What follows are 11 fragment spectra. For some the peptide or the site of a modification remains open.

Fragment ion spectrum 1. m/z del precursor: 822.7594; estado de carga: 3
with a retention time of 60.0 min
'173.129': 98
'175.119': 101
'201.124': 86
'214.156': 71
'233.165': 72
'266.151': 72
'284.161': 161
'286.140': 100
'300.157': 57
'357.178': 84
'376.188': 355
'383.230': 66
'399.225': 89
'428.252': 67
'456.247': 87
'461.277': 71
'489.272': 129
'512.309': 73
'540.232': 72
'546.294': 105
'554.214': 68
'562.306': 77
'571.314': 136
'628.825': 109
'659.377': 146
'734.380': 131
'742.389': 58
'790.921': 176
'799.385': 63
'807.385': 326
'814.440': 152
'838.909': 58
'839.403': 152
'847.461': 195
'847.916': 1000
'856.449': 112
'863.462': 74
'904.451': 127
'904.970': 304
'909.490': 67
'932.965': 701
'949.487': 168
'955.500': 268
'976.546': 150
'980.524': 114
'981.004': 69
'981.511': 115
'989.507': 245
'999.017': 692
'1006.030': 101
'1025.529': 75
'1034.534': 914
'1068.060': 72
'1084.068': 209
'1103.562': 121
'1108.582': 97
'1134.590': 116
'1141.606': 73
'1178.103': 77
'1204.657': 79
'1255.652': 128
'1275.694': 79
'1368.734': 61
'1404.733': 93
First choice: IFDLIGLPPEDDW(+15.99)PRDVSLPR
Est. probability: 50%
Also possible: IFDLIGLPPEDDWP(+15.99)RDVSLPR - 10%; IFDLIGLPPEDDWPRDVSLP(+15.99)R - 10%
Annotated peaks for the first candidate:
- y1, 175.119
- a2, 233.165
- b3, 376.188
- int(DLIG), 399.225
- a4, 461.277
- b4, 489.272
- int(PPEDD), 554.214
- y9-18^2, 562.306
- y9^2, 571.314
- y10^2, 628.825
- b6, 659.377
- y13^2, 799.385
- y14-18^2, 838.909
- y14-17^2, 839.403
- y14^2, 847.916
- y15^2, 904.451
- y16^2, 932.965
- y17^2, 989.507
- y19^2, 1103.562
- y9, 1141.606

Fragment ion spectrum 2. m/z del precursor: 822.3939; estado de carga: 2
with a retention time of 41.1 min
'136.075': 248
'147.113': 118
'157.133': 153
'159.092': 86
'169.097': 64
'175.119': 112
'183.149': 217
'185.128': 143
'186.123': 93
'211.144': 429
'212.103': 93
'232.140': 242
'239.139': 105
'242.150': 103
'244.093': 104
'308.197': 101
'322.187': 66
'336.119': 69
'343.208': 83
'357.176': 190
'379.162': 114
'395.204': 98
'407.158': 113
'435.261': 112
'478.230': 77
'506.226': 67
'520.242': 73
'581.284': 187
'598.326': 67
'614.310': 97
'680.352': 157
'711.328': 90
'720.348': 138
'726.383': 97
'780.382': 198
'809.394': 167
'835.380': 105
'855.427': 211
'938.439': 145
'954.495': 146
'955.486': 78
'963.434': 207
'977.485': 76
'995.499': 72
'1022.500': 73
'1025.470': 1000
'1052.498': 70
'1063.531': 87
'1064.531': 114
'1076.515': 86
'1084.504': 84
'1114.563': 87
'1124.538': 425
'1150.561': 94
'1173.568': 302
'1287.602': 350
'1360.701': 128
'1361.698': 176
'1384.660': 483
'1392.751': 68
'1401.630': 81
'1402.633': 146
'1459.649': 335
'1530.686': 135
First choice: none found

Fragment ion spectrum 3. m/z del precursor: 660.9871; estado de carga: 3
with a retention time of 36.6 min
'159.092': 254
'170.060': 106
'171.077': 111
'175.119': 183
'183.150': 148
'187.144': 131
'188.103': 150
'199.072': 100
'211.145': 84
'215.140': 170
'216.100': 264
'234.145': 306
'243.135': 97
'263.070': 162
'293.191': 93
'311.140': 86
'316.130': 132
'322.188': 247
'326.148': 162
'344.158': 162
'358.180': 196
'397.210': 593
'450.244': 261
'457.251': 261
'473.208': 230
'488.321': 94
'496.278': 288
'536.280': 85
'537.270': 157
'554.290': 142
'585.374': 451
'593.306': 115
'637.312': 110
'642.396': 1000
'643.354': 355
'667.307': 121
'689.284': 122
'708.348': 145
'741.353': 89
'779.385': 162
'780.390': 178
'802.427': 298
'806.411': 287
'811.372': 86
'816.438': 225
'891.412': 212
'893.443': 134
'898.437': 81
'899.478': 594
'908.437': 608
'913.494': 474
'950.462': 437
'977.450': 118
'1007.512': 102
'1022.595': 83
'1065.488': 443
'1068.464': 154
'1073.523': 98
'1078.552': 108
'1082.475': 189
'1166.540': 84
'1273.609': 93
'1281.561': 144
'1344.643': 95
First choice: WEALHAAEC(+57.02)PC(+71.04)GPSLIR
Est. probability: 90%
PTMs: carbamidomethylation on C9 and propionamide on C11 | Share of listed intensity explained: 38% | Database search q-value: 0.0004
Annotated peaks:
- immonium W, 159.092
- y1, 175.119
- y5^2, 293.191
- b2, 316.130
- int(ALH), 322.188
- y8^2, 457.251
- y4, 488.321
- y9^2, 537.270
- y5, 585.374
- b5, 637.312
- y6, 642.396
- b6, 708.348
- y13^2, 741.353
- b7, 779.385
- y7, 816.438
- b8, 908.437
- y8, 913.494
- b9, 1068.464
- y9, 1073.523
- y11, 1273.609
- y12, 1344.643

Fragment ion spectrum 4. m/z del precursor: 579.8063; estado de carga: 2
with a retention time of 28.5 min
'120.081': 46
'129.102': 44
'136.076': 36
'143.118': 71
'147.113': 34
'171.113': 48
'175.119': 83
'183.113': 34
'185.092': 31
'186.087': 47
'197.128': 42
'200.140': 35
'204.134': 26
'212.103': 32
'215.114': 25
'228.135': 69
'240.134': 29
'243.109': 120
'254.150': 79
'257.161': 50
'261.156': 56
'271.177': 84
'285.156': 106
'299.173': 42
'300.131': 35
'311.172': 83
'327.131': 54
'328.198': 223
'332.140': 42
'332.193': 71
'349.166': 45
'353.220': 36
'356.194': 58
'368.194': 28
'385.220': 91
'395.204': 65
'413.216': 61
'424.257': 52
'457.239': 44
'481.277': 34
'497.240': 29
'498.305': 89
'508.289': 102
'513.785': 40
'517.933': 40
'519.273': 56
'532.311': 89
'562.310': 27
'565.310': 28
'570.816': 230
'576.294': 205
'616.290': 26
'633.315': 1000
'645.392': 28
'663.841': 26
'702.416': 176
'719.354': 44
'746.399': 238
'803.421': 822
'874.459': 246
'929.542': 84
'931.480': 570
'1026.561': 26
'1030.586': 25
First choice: GGIGAGLGGGLC(+71.04)R
Est. probability: 90%
PTMs: propionamide on C12 | Share of listed intensity explained: 68% | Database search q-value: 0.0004
Annotated peaks:
- int(GI-28), 143.118
- int(GI), 171.113
- y1, 175.119
- int(GAG), 186.087
- a3, 200.140
- b3, 228.135
- a4, 257.161
- b4, 285.156
- int(GIGA), 299.173
- a5, 328.198
- y2-17, 332.140
- y2, 349.166
- b5, 356.194
- a6, 385.220
- b6-18, 395.204
- b6, 413.216
- b7-18, 508.289
- y4, 519.273
- b8-18, 565.310
- y5, 576.294
- y6-17, 616.290
- y6, 633.315
- y7, 746.399
- y8, 803.421
- y9, 874.459
- y10, 931.480

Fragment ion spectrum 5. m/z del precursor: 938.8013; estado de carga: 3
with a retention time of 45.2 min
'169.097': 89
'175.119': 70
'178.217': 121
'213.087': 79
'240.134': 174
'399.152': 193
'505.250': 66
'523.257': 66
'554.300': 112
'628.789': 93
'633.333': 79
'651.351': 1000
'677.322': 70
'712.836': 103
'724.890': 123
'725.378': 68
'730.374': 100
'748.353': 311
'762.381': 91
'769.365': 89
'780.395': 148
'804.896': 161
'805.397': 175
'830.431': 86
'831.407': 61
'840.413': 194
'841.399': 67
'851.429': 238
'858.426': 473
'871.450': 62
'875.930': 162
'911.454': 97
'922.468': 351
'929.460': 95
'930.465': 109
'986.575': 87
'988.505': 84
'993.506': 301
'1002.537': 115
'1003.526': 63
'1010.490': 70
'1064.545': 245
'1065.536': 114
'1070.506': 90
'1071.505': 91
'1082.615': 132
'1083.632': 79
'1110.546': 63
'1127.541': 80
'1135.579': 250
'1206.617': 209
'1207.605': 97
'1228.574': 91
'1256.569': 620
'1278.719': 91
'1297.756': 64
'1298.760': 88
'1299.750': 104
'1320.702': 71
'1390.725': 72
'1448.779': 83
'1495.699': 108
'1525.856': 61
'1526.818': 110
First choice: R(+14.02)C(+57.02)GTLGAQPDGEPAALAAAAAAEPPFYK
Est. probability: 80%
Annotated peaks:
- int(PA), 169.097
- int(PD), 213.087
- int(PAA), 240.134
- int(PDGE), 399.152
- y4, 554.300
- b12^2, 628.789
- y5, 651.351
- b13^2, 677.322
- b14^2, 712.836
- b7, 730.374
- b15^2, 748.353
- y6-18, 762.381
- y6, 780.395
- b16^2, 804.896
- b16^2 isotope, 805.397
- a8, 830.431
- b17-18^2, 831.407
- b17^2, 840.413
- b8-17, 841.399
- y7, 851.429
- b8, 858.426
- b18^2, 875.930
- b19^2, 911.454
- y8, 922.468
- y19^2, 930.465
- y9, 993.506
- y10, 1064.545
- b10, 1070.506
- b10 isotope, 1071.505
- y11, 1135.579
- y12, 1206.617
- a12, 1228.574
- b12, 1256.569
- b15, 1495.699

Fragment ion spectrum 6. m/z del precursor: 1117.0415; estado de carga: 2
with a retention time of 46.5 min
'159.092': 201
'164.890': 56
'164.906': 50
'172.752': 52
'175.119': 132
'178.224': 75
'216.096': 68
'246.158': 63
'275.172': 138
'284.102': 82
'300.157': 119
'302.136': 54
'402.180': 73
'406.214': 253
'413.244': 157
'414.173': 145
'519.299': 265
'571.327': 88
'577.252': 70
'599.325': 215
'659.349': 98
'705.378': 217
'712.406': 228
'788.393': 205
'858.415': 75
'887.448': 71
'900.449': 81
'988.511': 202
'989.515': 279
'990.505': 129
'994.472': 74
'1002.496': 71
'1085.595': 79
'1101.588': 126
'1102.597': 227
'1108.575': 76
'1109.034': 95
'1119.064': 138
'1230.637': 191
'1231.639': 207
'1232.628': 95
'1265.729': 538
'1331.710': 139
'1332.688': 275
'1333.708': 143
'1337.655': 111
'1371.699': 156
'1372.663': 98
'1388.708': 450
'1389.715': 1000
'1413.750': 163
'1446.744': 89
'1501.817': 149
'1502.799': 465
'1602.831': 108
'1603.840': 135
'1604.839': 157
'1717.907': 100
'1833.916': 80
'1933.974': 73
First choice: WNTDNTLGTEITVED(+57.02)QLAR
Est. probability: 70%
Annotated peaks:
- immonium W, 159.092
- y1, 175.119
- y2, 246.158
- b2-17, 284.102
- b3, 402.180
- y5, 659.349
- y6, 788.393
- y8, 988.511
- y9, 1101.588
- y10, 1230.637
- y10 isotope, 1231.639
- y12, 1388.708
- y14, 1602.831
- y14 isotope, 1603.840
- y14 2nd isotope, 1604.839

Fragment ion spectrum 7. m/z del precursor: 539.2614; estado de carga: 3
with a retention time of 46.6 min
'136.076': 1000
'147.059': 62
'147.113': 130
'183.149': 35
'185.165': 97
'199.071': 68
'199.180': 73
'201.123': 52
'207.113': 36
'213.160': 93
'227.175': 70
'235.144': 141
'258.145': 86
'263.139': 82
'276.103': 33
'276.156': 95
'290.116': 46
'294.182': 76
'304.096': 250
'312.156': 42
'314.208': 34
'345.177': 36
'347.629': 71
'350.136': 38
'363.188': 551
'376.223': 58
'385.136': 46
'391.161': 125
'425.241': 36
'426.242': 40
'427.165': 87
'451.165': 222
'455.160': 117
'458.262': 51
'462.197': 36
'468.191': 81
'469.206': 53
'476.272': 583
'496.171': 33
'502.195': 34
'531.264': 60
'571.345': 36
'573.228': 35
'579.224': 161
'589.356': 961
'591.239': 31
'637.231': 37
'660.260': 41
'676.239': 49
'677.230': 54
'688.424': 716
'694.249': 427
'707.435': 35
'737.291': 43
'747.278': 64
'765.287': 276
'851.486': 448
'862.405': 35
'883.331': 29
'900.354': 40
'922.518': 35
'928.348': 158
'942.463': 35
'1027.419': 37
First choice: C(+57.02)E(+14.02)FQDAYVLLSEK
Est. probability: 90%
PTMs: carbamidomethylation on C1 and methylation on E2 | Share of listed intensity explained: 85% | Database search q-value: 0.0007
Annotated peaks:
- immonium Y, 136.076
- y1, 147.113
- int(VL-28), 185.165
- int(LL-28), 199.180
- int(LS), 201.123
- int(VL), 213.160
- int(LL), 227.175
- int(YV-28), 235.144
- y2-18, 258.145
- int(YV), 263.139
- a2, 276.103
- y2, 276.156
- b2, 304.096
- int(LLS), 314.208
- y3-18, 345.177
- int(DAY), 350.136
- y3, 363.188
- int(YVL), 376.223
- int(FQD), 391.161
- b3, 451.165
- y4-18, 458.262
- int(FQDA), 462.197
- y4, 476.272
- y5-18, 571.345
- b4, 579.224
- y5, 589.356
- b5-18, 676.239
- b5-17, 677.230
- y6, 688.424
- b5, 694.249
- a6, 737.291
- b6-18, 747.278
- b6, 765.287
- y7, 851.486
- a7, 900.354
- y8, 922.518
- b7, 928.348
- b8, 1027.419

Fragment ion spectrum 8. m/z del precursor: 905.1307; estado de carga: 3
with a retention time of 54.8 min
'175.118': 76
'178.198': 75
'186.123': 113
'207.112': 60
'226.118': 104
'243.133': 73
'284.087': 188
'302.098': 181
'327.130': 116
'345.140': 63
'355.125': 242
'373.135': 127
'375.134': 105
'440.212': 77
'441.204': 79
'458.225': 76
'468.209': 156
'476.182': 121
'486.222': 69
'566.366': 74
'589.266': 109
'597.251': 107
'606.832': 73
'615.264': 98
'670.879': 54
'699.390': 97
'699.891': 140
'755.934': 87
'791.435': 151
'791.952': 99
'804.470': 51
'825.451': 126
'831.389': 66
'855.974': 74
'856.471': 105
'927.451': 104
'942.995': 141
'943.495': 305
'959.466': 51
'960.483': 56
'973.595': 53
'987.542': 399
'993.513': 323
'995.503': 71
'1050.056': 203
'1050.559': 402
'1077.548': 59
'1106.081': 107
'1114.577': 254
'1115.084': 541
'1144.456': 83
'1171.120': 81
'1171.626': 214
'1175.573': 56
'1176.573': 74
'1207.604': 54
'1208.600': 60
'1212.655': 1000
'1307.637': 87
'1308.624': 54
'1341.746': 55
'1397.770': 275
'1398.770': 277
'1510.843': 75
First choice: EGDALELTC(+71.04)EAIGKPQPVMVTWVR
Est. probability: 90%
PTMs: propionamide on C9 | Share of listed intensity explained: 80% | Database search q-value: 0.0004
Annotated peaks:
- y1, 175.118
- int(GK), 186.123
- int(PQ), 226.118
- int(LE), 243.133
- b3-18, 284.087
- b3, 302.098
- a4, 345.140
- b4-18, 355.125
- b4, 373.135
- int(C(+71.04)EA), 375.134
- a5, 458.225
- b5-18, 468.209
- int(TC(+71.04)EA), 476.182
- b5, 486.222
- b6-18, 597.251
- y10^2, 606.832
- b6, 615.264
- y11^2, 670.879
- y12^2, 699.390
- y12^2 isotope, 699.891
- y13^2, 755.934
- y6, 791.435
- y15^2, 855.974
- y15^2 isotope, 856.471
- y16^2, 942.995
- y16^2 isotope, 943.495
- y8, 987.542
- y17^2, 993.513
- y18^2, 1050.056
- y18^2 isotope, 1050.559
- y19-17^2, 1106.081
- y19^2, 1114.577
- y19^2 isotope, 1115.084
- y20^2, 1171.120
- y20^2 isotope, 1171.626
- y10, 1212.655
- y12, 1397.770
- y12 isotope, 1398.770
- y13, 1510.843

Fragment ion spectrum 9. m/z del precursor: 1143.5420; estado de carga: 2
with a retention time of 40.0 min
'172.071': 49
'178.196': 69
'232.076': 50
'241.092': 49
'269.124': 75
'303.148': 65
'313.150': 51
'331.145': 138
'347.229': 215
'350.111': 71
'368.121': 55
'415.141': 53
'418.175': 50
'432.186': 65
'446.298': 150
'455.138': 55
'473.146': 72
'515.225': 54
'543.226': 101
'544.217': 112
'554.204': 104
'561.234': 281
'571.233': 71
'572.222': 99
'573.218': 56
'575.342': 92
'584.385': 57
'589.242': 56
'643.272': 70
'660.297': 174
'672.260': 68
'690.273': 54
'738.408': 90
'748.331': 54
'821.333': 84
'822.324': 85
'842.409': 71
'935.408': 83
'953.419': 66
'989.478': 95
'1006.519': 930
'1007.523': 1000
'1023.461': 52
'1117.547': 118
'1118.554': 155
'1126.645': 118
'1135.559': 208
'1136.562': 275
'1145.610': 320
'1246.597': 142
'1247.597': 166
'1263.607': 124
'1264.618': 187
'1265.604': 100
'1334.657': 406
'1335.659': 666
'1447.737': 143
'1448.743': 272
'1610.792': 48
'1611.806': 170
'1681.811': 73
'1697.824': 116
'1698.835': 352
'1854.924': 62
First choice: NGSC(+71.04)GVSYIAQEPGNYEVSIK
Est. probability: 75%
Annotated peaks:
- b2, 172.071
- b3-18, 241.092
- int(PGN), 269.124
- int(C(+71.04)GV), 331.145
- y3, 347.229
- b4-18, 415.141
- int(SC(+71.04)GV), 418.175
- int(PGNY), 432.186
- y4, 446.298
- b5-17, 473.146
- b6-18, 571.233
- b6-17, 572.222
- y5, 575.342
- b6, 589.242
- int(PGNYEV), 660.297
- y6, 738.408
- b8-18, 821.333
- b8-17, 822.324
- b9-17, 935.408
- y9-17, 989.478
- y9, 1006.519
- y9 isotope, 1007.523
- b10, 1023.461
- y10-18, 1117.547
- y10-17, 1118.554
- y10, 1135.559
- y10 isotope, 1136.562
- y11-17, 1246.597
- y11-17 isotope, 1247.597
- y11, 1263.607
- y11 isotope, 1264.618
- y12, 1334.657
- y13, 1447.737
- y14, 1610.792
- y15, 1697.824

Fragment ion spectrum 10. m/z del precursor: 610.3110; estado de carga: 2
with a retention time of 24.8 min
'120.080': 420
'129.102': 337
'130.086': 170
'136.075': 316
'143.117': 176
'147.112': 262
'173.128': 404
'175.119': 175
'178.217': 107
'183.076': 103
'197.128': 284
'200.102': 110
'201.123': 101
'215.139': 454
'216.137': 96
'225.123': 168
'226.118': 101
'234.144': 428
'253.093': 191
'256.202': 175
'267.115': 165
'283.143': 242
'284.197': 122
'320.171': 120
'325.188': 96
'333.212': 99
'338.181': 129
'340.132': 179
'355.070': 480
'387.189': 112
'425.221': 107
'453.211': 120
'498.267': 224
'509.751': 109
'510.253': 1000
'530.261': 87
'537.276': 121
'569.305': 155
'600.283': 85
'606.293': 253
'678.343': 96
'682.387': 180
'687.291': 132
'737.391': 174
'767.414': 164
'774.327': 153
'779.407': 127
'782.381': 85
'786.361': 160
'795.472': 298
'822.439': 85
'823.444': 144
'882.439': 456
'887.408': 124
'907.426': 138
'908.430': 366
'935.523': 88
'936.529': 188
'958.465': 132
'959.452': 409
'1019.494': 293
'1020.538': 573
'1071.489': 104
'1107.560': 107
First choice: SIHDFC(+71.04)LVSK
Est. probability: 90%
PTMs: propionamide on C6 | Share of listed intensity explained: 37% | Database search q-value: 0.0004
Annotated peaks:
- immonium F, 120.080
- y1-18, 129.102
- y1-17, 130.086
- y1, 147.112
- a2, 173.128
- b2, 201.123
- y2-18, 216.137
- y2, 234.144
- b3-18, 320.171
- y3, 333.212
- b3, 338.181
- b4, 453.211
- y8^2, 510.253
- b5, 600.283
- y6, 767.414
- b6, 774.327
- y7, 882.439
- b7, 887.408
- y8, 1019.494

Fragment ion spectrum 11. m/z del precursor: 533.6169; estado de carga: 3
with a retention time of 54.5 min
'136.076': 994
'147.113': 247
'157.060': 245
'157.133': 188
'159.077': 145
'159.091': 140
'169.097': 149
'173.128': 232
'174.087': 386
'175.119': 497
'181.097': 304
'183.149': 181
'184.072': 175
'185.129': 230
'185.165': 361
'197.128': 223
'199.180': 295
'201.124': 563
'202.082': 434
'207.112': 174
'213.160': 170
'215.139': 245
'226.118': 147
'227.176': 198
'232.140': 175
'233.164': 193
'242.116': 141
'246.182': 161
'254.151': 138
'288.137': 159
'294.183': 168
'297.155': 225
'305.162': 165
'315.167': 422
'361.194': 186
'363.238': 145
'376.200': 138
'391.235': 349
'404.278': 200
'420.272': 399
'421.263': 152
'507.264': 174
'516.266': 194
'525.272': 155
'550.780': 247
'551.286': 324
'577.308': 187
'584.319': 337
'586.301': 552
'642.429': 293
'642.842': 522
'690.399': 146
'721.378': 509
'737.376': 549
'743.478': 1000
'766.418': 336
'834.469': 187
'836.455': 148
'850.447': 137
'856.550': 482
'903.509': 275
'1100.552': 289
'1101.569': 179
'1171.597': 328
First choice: NSLLASYIH(+15.99)YVFR
Est. probability: 50%
Annotated peaks:
- immonium Y, 136.076
- a2, 174.087
- y1, 175.119
- b2-18, 184.072
- b2, 202.082
- b3-18, 297.155
- y2-17, 305.162
- b3, 315.167
- y7^2, 507.264
- y8^2, 550.780
- y8^2 isotope, 551.286
- y4, 584.319
- y9^2, 586.301
- y10^2, 642.842
- y5, 737.376
- y6, 850.447
- y8, 1100.552
- y9, 1171.597

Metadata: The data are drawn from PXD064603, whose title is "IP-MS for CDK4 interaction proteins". Origin (species): Homo sapiens. The sample was digested using trypsin. Instrument: Orbitrap Fusion Lumos (fragmentation by HCD).